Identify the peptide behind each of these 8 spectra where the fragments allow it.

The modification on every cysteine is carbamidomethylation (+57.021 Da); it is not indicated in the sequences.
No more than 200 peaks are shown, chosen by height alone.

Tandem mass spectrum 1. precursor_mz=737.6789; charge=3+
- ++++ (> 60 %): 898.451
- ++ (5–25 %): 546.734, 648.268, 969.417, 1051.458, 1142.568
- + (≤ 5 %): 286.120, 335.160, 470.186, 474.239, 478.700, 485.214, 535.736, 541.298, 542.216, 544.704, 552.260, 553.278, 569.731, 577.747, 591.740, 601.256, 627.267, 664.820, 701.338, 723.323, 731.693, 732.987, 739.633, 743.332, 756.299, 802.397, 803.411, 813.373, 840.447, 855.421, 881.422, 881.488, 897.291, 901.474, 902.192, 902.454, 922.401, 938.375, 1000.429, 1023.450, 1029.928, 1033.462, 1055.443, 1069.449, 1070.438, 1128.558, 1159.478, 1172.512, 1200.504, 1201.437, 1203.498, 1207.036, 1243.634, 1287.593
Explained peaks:
* 553.278 = y4+
* 591.740 = b10-H2O++
* 881.422 = y7-NH3+
* 898.451 = y7+
* 1051.458 = b9-H2O+
* 1069.449 = b9+
* 1142.568 = y9+
* 1172.512 = a10+
* 1200.504 = b10+
* 1243.634 = y10+
Call: ELAEHCDITMLPTFQMFK [good]
Mods: only the fixed ones
Formula: C98H151N23O29S3
Monoisotopic mass: 2210.0210 Da
Bond coverage: 5 of 17
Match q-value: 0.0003

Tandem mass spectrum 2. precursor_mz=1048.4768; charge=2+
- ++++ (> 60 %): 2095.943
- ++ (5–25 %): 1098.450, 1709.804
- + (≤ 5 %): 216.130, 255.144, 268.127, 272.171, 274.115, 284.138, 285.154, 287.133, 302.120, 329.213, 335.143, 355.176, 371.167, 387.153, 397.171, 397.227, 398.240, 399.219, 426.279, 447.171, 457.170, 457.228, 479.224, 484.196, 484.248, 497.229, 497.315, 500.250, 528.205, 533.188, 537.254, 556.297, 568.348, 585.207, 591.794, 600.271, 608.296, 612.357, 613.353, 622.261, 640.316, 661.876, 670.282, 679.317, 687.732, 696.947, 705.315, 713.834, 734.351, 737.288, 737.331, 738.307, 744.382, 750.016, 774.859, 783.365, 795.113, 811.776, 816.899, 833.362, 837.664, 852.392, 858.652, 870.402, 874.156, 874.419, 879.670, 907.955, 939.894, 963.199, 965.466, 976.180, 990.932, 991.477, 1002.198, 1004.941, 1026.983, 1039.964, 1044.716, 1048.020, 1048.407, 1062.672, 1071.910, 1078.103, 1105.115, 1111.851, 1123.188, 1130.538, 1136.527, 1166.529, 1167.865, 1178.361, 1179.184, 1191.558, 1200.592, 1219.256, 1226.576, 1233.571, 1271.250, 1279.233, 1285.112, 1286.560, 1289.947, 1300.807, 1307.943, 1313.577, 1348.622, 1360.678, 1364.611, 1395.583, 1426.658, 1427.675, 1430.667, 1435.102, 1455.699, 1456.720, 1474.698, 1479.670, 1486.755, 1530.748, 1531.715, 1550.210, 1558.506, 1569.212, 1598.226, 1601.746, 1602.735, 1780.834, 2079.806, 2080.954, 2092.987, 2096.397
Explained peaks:
* 355.176 = internal APW
* 387.153 = b4+
* 622.261 = y5+
* 670.282 = b6+
* 705.315 = y12-NH3++
* 713.834 = y12++
* 737.288 = y6+
* 783.365 = b7+
* 852.392 = b8-H2O+
* 870.402 = b8+
* 1039.964 = p-NH3++
* 1098.450 = y9+
* 1313.577 = y11+
* 1426.658 = y12+
* 1709.804 = y14+
* 1780.834 = y15+
* 2095.943 = p+
Call: DAEAPWLSKPTYDSAECR [good]
Mods: only the fixed ones
Formula: C90H134N24O32S
Monoisotopic mass: 2094.9317 Da
Bond coverage: 8 of 17
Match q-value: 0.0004

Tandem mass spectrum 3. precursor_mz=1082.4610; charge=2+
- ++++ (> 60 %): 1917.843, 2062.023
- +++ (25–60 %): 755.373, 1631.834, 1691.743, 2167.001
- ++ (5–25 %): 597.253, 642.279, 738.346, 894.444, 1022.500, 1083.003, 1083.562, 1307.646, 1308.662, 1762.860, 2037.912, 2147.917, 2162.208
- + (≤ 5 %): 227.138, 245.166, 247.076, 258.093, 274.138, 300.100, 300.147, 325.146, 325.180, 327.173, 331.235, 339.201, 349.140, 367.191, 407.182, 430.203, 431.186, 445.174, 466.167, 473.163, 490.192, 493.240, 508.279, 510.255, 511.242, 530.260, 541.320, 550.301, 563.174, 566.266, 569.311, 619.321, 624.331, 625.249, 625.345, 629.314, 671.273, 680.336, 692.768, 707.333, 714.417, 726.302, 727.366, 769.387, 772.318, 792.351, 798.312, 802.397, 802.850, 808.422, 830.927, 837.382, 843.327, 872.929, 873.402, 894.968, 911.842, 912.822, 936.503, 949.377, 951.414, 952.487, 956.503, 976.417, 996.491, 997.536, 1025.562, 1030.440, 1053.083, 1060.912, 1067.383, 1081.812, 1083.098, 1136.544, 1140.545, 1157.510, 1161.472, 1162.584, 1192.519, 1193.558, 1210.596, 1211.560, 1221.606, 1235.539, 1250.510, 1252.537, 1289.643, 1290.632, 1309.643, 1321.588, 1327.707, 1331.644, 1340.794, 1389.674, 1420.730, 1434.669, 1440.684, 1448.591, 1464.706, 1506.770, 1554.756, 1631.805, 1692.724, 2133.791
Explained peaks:
* 227.138 = y2-NH3+
* 247.076 = b2+
* 445.174 = a4+
* 473.163 = b4+
* 671.273 = b6+
* 837.382 = y15-H2O++
* 843.327 = b8+
* 1321.588 = y11+
* 1691.743 = y15+
* 1917.843 = y17+
Call: DMPEPTGDEPEDTMFEVPK [tentative]

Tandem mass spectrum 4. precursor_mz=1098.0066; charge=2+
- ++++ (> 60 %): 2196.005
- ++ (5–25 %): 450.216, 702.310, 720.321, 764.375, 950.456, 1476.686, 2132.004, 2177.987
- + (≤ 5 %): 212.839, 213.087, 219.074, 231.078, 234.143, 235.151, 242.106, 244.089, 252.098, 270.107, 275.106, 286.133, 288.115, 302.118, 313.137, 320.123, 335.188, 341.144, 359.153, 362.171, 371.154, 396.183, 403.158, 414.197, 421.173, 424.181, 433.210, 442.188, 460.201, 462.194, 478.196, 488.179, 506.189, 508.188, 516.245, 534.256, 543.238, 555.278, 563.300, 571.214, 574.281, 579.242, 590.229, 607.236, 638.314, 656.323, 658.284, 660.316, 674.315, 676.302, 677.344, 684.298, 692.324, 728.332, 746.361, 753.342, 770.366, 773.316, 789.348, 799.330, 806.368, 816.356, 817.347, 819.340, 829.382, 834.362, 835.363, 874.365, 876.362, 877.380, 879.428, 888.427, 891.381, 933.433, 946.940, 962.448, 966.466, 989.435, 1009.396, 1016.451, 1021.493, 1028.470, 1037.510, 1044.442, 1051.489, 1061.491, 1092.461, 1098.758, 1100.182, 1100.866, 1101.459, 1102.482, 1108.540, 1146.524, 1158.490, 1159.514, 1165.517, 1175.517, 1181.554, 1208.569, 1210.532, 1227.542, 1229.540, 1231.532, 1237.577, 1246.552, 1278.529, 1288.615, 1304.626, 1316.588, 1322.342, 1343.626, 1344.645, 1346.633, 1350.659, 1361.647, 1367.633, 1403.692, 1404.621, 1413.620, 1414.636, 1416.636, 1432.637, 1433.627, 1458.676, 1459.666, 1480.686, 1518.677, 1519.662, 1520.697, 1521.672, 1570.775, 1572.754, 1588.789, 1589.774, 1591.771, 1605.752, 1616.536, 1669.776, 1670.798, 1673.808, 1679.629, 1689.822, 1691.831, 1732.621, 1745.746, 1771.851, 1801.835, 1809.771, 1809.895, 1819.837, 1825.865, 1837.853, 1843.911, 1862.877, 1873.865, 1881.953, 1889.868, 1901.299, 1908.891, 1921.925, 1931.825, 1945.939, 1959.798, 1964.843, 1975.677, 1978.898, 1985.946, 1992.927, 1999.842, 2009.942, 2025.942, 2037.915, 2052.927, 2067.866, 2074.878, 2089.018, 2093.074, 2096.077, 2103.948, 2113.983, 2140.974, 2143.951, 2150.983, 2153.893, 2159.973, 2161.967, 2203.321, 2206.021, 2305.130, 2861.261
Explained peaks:
* 234.143 = y2+
* 270.107 = b3-H2O+
* 288.115 = b3+
* 302.118 = internal TAM[+15.9949]-H2O
* 320.123 = internal TAM[+15.9949]
* 335.188 = y3+
* 341.144 = b4-H2O+
* 359.153 = b4+
* 362.171 = internal M[+15.9949]TI
* 421.173 = internal TAM[+15.9949]T
* 433.210 = internal AM[+15.9949]TI
* 442.188 = b5-CH4SO+
* 450.216 = y4+
* 478.196 = a5+
* 488.179 = b5-H2O+
* 506.189 = b5+
* 543.238 = b6-CH4SO+
* 563.300 = y5+
* 579.242 = a6+
* 607.236 = b6+
* 656.323 = b7-CH4SO+
* 660.316 = y6-NH3+
* 677.344 = y6+
* 692.324 = a7+
* 702.310 = b7-H2O+
* 720.321 = b7+
* 746.361 = y7-H2O+
* 764.375 = y7+
* 770.366 = b8-CH4SO+
* 806.368 = a8+
* 816.356 = b8-H2O+
* 817.347 = b8-NH3+
* 834.362 = b8+
* 874.365 = b9-NH3+
* 891.381 = b9+
* 933.433 = y8-NH3+
* 950.456 = y8+
* 1021.493 = y9+
* 1181.554 = b12-CH4SO+
* 1227.542 = b12-H2O+
* 1304.626 = y11+
* 1343.626 = y12-H2O+
* 1361.647 = y12+
* 1367.633 = b13-CH4SO+
* 1413.620 = b13-H2O+
* 1458.676 = y13-NH3+
* 1518.677 = b14+
* 1570.775 = y14-H2O+
* 1588.789 = y14+
* 1689.822 = y15+
* 1819.837 = y16-NH3+
* 1889.868 = y17-H2O+
Call: GETAM[+15.9949]TINGPWAWSNIDTSK [firm]
Mods: oxidation on M5
Formula: C95H143N25O33S
Monoisotopic mass: 2194.0001 Da
Bond coverage: 15 of 19
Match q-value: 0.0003

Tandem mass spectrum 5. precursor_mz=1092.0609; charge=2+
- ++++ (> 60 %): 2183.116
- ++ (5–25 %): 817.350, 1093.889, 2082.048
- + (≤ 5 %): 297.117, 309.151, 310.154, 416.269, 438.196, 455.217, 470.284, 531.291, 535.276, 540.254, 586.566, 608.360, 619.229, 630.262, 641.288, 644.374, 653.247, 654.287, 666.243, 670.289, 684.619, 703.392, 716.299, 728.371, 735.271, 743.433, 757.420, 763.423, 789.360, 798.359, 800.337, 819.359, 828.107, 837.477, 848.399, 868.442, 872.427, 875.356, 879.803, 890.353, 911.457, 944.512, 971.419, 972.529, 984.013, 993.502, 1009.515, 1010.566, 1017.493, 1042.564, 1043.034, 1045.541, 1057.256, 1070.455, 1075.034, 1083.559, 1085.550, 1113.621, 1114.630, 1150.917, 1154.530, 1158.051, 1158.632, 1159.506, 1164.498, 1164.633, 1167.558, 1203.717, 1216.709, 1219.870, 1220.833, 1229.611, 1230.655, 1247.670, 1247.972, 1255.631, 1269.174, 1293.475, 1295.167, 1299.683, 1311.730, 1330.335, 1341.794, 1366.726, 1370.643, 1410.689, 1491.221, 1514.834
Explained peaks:
* 416.269 = y3+
* 531.291 = y4+
* 644.374 = y5+
* 653.247 = b6-NH3+
* 670.289 = b6+
* 743.433 = y6+
* 757.420 = y14++
* 789.360 = a7+
* 800.337 = b7-NH3+
* 817.350 = b7+
* 971.419 = b9+
* 984.013 = y18-H2O++
* 1083.559 = p-NH3++
* 1113.621 = y10+
* 2082.048 = y19+
* 2183.116 = p+
Call: TPPNEMFGPVGIEAVLDQLR [good]
Mods: none
Formula: C97H155N25O30S
Monoisotopic mass: 2182.1092 Da
Bond coverage: 9 of 19
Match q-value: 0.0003

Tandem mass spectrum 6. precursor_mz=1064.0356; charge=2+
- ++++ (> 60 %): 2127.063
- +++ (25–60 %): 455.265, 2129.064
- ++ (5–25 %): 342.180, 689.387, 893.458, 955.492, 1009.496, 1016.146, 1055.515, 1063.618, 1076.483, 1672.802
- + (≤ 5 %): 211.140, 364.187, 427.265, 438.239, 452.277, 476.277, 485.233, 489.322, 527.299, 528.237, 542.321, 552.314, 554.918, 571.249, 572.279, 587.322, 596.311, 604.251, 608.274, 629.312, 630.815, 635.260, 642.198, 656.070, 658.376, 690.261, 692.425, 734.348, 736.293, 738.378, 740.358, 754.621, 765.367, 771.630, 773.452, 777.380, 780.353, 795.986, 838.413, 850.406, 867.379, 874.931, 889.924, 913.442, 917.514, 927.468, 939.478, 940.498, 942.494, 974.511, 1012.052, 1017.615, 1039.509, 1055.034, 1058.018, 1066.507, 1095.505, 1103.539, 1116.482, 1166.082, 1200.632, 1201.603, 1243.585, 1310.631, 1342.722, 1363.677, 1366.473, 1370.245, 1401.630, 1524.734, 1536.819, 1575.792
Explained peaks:
* 211.140 = b2+
* 342.180 = b3+
* 364.187 = internal TVY
* 455.265 = b4+
* 476.277 = y4+
* 552.314 = b5+
* 893.458 = y16++
* 939.478 = y8+
* 1055.034 = p-H2O++
* 1055.515 = p-NH3++
* 1201.603 = y10+
* 1672.802 = y15+
* 2127.063 = p+
Call: LPMIPGTDTVYFTTNISEK [good]
Mods: none
Formula: C96H151N21O31S
Monoisotopic mass: 2126.0606 Da
Bond coverage: 7 of 18
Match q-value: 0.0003

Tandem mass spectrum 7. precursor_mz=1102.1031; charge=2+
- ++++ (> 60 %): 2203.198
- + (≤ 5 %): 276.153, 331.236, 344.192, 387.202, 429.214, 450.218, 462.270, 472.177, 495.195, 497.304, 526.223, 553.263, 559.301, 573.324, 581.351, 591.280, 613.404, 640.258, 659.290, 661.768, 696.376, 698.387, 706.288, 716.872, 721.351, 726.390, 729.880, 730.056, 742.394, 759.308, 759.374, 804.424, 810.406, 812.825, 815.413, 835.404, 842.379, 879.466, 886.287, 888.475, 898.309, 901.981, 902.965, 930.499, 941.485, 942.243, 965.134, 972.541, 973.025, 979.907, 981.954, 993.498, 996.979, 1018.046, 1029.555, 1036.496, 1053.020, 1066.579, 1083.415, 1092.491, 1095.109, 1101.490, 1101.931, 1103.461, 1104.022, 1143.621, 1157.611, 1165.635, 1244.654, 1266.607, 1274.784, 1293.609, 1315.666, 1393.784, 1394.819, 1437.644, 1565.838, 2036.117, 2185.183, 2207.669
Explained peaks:
* 331.236 = y3+
* 462.270 = b5+
* 696.376 = b7+
* 810.406 = b8+
* 1018.046 = y19++
* 1029.555 = y10-NH3+
* 1066.579 = y20++
* 1157.611 = b11+
* 1165.635 = y11-H2O+
* 1244.654 = b12+
* 1393.784 = y13+
* 2203.198 = p+
Call: APPPVAYNPIHSPSYPLAAIK [tentative]

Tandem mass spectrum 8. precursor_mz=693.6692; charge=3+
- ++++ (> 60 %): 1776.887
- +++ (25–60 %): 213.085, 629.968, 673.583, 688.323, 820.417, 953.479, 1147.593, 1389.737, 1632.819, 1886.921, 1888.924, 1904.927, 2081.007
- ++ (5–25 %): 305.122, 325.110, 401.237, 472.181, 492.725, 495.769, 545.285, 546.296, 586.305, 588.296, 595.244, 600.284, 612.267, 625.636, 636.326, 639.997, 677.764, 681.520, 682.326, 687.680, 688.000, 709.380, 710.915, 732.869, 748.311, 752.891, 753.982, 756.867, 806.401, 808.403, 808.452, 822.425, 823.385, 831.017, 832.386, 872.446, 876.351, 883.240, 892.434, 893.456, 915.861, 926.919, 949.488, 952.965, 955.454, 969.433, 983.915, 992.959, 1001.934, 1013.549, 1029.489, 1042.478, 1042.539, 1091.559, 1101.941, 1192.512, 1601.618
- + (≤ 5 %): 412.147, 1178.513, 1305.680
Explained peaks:
* 495.769 = y8++
* 546.296 = y9++
* 586.305 = y4+
* 687.680 = p-H2O+++
* 688.000 = p-NH3+++
* 752.891 = y13++
* 808.403 = y14-NH3++
* 820.417 = y6+
* 952.965 = b18++
* 1091.559 = y9+
* 1389.737 = y12+
* 1632.819 = y14+
* 1776.887 = y16+
* 1886.921 = y17-H2O+
* 1904.927 = y17+
Call: SSQGSQDLQGTGLPHWPQR [firm]
Mods: none
Formula: C88H135N29O30
Monoisotopic mass: 2077.9930 Da
Bond coverage: 10 of 18
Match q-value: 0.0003

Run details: Sampled organism(s): Mus musculus. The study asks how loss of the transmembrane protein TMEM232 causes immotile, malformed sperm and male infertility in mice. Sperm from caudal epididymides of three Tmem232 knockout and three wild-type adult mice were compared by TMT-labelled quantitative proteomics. Peptides were produced with trypsin as the protease. Instrument for these spectra: timsTOF Pro. Peaks come from MaxQuant's processed lists, in which most multiply charged fragments are given as 1+.